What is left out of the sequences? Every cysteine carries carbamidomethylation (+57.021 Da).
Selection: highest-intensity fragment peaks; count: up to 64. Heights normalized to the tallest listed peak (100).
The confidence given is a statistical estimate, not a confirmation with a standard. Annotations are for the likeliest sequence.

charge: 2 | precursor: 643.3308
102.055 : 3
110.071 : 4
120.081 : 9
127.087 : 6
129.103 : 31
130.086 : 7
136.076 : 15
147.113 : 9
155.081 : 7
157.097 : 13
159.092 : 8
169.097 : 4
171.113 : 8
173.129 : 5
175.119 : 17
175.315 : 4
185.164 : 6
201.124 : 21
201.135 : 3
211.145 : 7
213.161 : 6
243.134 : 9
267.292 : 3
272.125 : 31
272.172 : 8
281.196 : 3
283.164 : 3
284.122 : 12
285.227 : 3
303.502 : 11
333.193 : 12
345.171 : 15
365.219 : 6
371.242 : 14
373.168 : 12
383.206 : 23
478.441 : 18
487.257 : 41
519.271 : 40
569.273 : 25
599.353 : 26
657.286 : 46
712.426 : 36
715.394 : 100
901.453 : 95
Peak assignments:
  147.113 y1
  333.193 y2
  519.271 y3
  715.394 y5
  901.453 y7
  157.097 b2
  272.125 b3
  130.086 y1-17
  129.103 a2
  171.113 int. LG
  284.122 int. GEP
  345.171 int. WW-28
  373.168 int. WW
  383.206 int. PVW
  102.055 imm. E
  159.092 imm. W
Top hit: GVDLGEPVWWK (prob. 99%)
Molecular formula: C62H88N14O16
Monoisotopic mass: 1284.6503 Da
Mass error: -2.5 ppm
Matched intensity: 53%
Backbone bonds with an ion: 7 of 10
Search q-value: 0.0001
From protein: Chlorophyll a-b binding protein, chloroplastic (CHLRE_02g110750v5, A0A2K3E2Y8)
Position in protein: 237-247
Species: Chlamydomonas reinhardtii
Order not fixed by the main ion series: G1-V2, G5-E6, P7-V8

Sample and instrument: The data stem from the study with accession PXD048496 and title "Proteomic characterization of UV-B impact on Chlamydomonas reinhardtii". Derived from Chlamydomonas reinhardtii. The sample: material: cells, membrane-enriched pellet; treatment: control (UV-B blocked); time: 16 h; medium: High Salt Medium. Digestion protease: trypsin. Tandem mass spectra were obtained on Q Exactive HF.